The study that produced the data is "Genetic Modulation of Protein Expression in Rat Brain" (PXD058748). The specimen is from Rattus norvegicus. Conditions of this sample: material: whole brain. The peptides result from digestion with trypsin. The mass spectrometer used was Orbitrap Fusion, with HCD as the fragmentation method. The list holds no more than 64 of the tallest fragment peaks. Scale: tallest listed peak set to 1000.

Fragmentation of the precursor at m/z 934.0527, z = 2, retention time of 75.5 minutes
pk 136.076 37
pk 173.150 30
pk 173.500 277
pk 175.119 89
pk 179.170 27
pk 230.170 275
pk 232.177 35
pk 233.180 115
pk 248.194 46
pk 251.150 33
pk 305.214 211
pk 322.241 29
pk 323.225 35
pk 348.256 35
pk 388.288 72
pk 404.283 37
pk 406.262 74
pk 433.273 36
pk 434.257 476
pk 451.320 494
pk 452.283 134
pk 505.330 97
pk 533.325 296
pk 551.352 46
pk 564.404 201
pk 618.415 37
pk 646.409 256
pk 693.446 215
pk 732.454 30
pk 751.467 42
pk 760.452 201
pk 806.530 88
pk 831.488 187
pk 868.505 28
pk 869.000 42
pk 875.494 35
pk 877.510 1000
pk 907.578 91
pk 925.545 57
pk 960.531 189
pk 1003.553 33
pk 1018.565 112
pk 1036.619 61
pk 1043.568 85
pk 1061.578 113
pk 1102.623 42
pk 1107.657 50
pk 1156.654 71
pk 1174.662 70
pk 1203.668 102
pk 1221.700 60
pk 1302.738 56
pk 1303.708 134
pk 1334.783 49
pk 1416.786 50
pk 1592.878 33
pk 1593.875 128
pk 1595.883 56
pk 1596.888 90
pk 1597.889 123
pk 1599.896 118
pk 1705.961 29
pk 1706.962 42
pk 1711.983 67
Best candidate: (+304.21)-EVLNAETIEIK(+304.21) (confidence 0.99)
Formula: C71[13C]14H145N15[15N]4O26 | Calculated monoisotopic mass: 1866.0959 Da | Precursor mass error: -2.7 ppm | Explained intensity: 53% | Backbone bonds with an ion: 10 of 10 | Species: Rattus norvegicus | Order taken from the database: none
Peak annotations:
pk 136.076 37 unassigned
pk 173.150 30 unassigned
pk 173.500 277 unassigned
pk 175.119 89 unassigned
pk 179.170 27 unassigned
pk 230.170 275 unassigned
pk 232.177 35 unassigned
pk 233.180 115 unassigned
pk 248.194 46 unassigned
pk 251.150 33 unassigned
pk 305.214 211 intact tag
pk 322.241 29 unassigned
pk 323.225 35 unassigned
pk 348.256 35 unassigned
pk 388.288 72 unassigned
pk 404.283 37 unassigned
pk 406.262 74 a1+
pk 433.273 36 unassigned
pk 434.257 476 b1+
pk 451.320 494 y1+
pk 452.283 134 unassigned
pk 505.330 97 a2+
pk 533.325 296 b2+
pk 551.352 46 unassigned
pk 564.404 201 y2+
pk 618.415 37 a3+
pk 646.409 256 b3+
pk 693.446 215 y3+
pk 732.454 30 a4+
pk 751.467 42 unassigned
pk 760.452 201 b4+
pk 806.530 88 y4+
pk 831.488 187 b5+
pk 868.505 28 unassigned
pk 869.000 42 unassigned
pk 875.494 35 unassigned
pk 877.510 1000 unassigned
pk 907.578 91 y5+
pk 925.545 57 precursor-NH3++
pk 960.531 189 b6+
pk 1003.553 33 unassigned
pk 1018.565 112 unassigned
pk 1036.619 61 y6+
pk 1043.568 85 b7-H2O+
pk 1061.578 113 b7+
pk 1102.623 42 unassigned
pk 1107.657 50 y7+
pk 1156.654 71 b8-H2O+
pk 1174.662 70 b8+
pk 1203.668 102 unassigned
pk 1221.700 60 y8+
pk 1302.738 56 unassigned
pk 1303.708 134 b9+
pk 1334.783 49 y9+
pk 1416.786 50 b10+
pk 1592.878 33 unassigned
pk 1593.875 128 unassigned
pk 1595.883 56 unassigned
pk 1596.888 90 unassigned
pk 1597.889 123 unassigned
pk 1599.896 118 unassigned
pk 1705.961 29 unassigned
pk 1706.962 42 unassigned
pk 1711.983 67 unassigned